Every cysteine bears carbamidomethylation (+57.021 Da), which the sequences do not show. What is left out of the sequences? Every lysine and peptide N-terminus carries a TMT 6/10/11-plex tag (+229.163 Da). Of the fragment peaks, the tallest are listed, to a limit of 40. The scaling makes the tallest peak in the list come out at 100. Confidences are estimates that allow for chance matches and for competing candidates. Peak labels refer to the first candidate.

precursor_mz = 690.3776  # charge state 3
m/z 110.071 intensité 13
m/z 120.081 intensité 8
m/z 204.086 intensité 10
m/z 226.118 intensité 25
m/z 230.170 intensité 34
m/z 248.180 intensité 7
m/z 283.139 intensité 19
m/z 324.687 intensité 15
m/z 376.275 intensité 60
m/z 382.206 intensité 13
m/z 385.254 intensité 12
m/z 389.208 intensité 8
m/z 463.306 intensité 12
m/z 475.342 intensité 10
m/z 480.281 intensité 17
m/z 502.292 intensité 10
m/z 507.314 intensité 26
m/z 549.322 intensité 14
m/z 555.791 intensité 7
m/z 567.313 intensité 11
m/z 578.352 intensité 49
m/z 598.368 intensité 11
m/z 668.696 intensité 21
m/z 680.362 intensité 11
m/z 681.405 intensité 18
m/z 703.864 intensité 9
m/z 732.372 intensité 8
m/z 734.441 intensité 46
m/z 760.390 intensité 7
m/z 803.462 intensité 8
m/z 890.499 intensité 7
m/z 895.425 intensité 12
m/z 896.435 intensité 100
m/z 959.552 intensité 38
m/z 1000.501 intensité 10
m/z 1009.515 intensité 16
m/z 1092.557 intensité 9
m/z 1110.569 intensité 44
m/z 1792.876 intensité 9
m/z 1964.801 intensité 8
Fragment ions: 376.275 y1; 507.314 y2; 578.352 y3; 734.441 y5; 959.552 y7; 480.281 y7++; 549.322 b3; 680.362 b4; 896.435 b6; 1009.515 b7; 1110.569 b8; 1092.557 b8-H2O; 226.118 internal PQ; 283.139 internal PQG; 382.206 internal PQGV; 230.170 whole tag
Assignment: GVYMTDITPQGVAMK
Match probability: 99%
Modifications: only the fixed ones
Elemental formula: C86[13C]8H155N19[15N]2O26S2
Calculated mass: 2068.1103 Da
Mass error: +0.3 ppm
Matched intensity: 67%
Backbone bonds with an ion: 9 of 14
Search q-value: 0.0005
Source protein: PDZ domain-containing protein (PDZK1, A0ABI7ZKX1)
Position in protein: 232-246
Order not shown by the fragments: G1-Y3, T5-D6, P9-Q10, G11-V12

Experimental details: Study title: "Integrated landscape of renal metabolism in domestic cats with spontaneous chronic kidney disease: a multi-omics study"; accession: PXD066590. The sample material stems from Felis catus. The sample: material: kidney medulla. Enzyme: trypsin. The instrument was Orbitrap Fusion Lumos.